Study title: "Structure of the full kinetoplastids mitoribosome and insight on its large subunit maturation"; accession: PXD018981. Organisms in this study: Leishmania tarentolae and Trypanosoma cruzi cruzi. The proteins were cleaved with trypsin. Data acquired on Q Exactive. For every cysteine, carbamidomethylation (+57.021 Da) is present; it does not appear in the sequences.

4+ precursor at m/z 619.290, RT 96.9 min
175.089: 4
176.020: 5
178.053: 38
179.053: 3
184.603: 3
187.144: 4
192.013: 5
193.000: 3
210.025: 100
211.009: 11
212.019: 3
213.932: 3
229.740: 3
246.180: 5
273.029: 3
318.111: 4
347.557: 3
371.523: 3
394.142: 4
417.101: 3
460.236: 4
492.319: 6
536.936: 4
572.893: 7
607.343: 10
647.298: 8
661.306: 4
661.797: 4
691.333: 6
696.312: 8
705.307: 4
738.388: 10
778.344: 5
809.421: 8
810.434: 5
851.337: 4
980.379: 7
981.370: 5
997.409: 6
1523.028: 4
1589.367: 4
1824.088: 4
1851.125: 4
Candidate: FREECEEKGGVSEQAMDFVVK
Confidence in the match: 0.90
Chemical formula: C105H164N28O37S2 | Calculated monoisotopic mass: 2473.1254 Da | Intensity explained: 20% | Cleavages seen: 8 of 20 | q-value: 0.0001 | Neutral mass: 2473.131 Da
Fragment ions: 246.180: y2 | 460.236: y8-H2O^2 | 492.319: y4 | 607.343: y5 | 661.306: b11^2 | 696.312: b12-NH3^2 | 738.388: y6 | 809.421: y7 | 851.337: b6 | 980.379: b7